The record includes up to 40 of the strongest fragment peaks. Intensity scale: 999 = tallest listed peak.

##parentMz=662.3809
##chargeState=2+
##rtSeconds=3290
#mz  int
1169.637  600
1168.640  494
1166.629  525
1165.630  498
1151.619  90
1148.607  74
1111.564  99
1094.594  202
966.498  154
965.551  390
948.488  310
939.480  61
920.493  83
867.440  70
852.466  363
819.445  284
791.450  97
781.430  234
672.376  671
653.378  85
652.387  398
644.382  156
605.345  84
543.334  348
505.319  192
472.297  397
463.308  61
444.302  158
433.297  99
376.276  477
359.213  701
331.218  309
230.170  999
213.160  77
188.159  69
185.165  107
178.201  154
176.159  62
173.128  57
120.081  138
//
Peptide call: (+229.16)-ELAEFEK(+229.16), almost certain, 99%
PTMs: a TMT 6/10/11-plex tag on the N-terminus and a TMT 6/10/11-plex tag on K7 | Chemical formula: C55[13C]8H100N10[15N]2O18 | Precursor error: -1.1 ppm | Matched intensity: 65% | Backbone bonds with an ion: 6 of 6 | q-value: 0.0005
Marked peaks: y1 376.276; y2 505.319; y3 652.387; y4 781.430; y5 852.466; y6 965.551; b1 359.213; b2 472.297; b3 543.334; b4 672.376; b5 819.445; b6 948.488; a1 331.218; a2 444.302; a4 644.382; a5 791.450; a6 920.493; parent-H2O 2+ 653.378; imm(F) 120.081; whole tag 230.170

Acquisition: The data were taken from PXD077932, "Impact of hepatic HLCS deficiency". Sample species: Mus musculus. Sample details: run type: fraction series; material: liver; genotype: Hlcs floxed; time: 24 h fasted; tmt mix: eGFP-injected control and iCre-injected Hlcs liver knockout; fraction: 14. Proteolytic enzyme: trypsin. Mass spectrometer Orbitrap Fusion Lumos, fragmentation HCD.